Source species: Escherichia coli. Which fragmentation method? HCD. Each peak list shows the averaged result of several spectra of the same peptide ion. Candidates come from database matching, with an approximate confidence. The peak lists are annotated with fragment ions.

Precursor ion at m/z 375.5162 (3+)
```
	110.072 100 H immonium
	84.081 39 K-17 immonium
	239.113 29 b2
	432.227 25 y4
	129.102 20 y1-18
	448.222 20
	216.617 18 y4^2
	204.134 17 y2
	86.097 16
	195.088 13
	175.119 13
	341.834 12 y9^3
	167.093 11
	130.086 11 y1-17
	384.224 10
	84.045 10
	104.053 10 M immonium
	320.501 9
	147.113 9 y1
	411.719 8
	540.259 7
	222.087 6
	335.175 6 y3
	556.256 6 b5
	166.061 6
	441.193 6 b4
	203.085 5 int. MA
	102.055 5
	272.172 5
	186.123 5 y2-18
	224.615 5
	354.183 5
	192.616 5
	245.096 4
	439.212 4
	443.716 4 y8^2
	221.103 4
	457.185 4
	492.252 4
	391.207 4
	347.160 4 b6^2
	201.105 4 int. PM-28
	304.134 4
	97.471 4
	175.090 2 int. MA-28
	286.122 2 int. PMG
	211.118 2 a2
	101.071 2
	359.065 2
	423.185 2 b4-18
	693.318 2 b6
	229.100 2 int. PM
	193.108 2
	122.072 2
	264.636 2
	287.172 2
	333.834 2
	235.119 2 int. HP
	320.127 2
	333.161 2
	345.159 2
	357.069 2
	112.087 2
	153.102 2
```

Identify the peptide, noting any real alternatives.
* THMAV[+15.9949]HPMGK (confidence 99%)